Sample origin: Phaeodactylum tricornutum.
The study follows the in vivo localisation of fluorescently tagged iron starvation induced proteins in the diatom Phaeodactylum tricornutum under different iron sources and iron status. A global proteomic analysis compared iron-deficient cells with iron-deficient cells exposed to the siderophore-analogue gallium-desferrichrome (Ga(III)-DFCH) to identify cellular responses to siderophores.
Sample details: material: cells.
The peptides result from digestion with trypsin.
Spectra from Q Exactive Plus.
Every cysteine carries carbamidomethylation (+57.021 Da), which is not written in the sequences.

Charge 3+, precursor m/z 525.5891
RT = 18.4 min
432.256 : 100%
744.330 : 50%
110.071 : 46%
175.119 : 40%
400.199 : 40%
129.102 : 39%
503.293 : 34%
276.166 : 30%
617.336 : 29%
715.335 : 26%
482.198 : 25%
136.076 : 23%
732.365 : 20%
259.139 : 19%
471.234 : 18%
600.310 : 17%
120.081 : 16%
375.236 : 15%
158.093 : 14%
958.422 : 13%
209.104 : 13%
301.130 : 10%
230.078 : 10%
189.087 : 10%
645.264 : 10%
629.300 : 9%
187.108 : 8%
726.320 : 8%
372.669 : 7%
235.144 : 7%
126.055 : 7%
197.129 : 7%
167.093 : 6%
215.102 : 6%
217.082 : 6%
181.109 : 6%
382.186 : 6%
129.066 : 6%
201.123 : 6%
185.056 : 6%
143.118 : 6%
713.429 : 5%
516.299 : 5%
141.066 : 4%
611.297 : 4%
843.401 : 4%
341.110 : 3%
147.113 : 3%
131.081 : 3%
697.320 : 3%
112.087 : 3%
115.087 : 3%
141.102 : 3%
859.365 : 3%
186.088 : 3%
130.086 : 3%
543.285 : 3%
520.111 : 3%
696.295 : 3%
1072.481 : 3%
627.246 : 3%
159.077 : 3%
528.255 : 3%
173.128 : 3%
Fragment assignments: 175.119 (y1 +R), 276.166 (y2 +T), 375.236 (y3 +V), 432.256 (y4 +G), 503.293 (y5 +A), 617.336 (y6 +N), 732.365 (y7 +D), 400.199 (b3 +VYH), 471.234 (b4 +A), 528.255 (b5 +G), 629.300 (b6 +T), 744.330 (b7 +D), 372.669 (b7++), 843.401 (b8 +V), 958.422 (b9 +D), 1072.481 (b10 +N), 158.093 (y1-NH3), 259.139 (y2-NH3), 600.310 (y6-NH3), 715.335 (y7-NH3), 382.186 (b3-H2O), 611.297 (b6-H2O), 726.320 (b7-H2O), 235.144 (a2), 129.066 (internal-AG), 131.081 (internal-GT-CO), 141.066 (internal-GT-H2O), 159.077 (internal-GT), 173.128 (internal-VT-CO), 181.109 (internal-HA-CO), 186.088 (internal-NA), 187.108 (internal-DV-CO), 189.087 (internal-TD-CO), 201.123 (internal-VT), 209.104 (internal-HA), 215.102 (internal-DV), 217.082 (internal-TD), 230.078 (internal-DN), 301.130 (internal-YH), 110.071 (imm H), 112.087 (imm R-NH3), 136.076 (imm Y)
Putative peptide: VYHAGTDVDNAGVTR
How sure: confident, 99%
Calculated mass: 1573.7485 Da
Share of listed intensity explained: 81%
Bond coverage: 12 of 14
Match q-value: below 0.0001
Residues the ladder does not order: V1-H3